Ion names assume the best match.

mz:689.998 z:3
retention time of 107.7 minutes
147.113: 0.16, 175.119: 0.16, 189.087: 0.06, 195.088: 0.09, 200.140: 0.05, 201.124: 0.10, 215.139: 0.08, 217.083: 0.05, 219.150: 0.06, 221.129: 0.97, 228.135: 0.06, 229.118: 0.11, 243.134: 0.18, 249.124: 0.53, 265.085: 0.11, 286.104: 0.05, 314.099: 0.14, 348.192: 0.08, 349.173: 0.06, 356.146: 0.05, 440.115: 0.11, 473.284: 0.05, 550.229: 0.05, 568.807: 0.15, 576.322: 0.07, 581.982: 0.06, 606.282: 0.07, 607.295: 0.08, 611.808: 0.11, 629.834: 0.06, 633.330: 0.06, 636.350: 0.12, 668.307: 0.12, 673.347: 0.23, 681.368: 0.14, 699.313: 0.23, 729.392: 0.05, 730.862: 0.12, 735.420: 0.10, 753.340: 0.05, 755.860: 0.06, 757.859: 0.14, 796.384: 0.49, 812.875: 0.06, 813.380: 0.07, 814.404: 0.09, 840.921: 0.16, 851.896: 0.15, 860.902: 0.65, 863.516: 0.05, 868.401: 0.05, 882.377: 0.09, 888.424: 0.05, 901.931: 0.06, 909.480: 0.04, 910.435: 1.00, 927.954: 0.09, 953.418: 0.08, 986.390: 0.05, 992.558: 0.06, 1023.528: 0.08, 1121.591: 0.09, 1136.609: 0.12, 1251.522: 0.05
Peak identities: 175.119 y1 +R | 473.284 y4 +QAV | 636.350 y5 +Y | 735.420 y6 +V | 863.516 y7 +K | 992.558 y8 +E | 1121.591 y9 +E | 629.834 y10^2+ +H | 673.347 y11^2+ +S | 730.862 y12^2+ +D | 796.384 y13^2+ +M | 860.902 y14^2+ +E | 910.435 y15^2+ +V | 607.295 y15^3+ | 249.124 b2 +TF | 348.192 b3 +V | 851.896 y14-18^2+ | 901.931 y15-17^2+ | 221.129 a2 | 201.124 int(VE-28) | 229.118 int(VE)
Plausible peptides:
  TFVEMDSHEEKVYQAVR | 99%
Chemical formula: C90H138N24O30S
Calculated mass: 2066.9731 Da
Intensity explained: 58%
Neutral mass: 2066.972 Da
Order not shown by the fragments: T1-F2, Q14-V16

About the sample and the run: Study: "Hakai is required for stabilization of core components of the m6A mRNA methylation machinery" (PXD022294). The sample comes from Drosophila melanogaster. Sample details: strain: S2R+; material: cells; genotype: control knockdown (lacZ dsRNA). Cleaved with trypsin. Spectra were recorded on Q Exactive Plus using HCD fragmentation.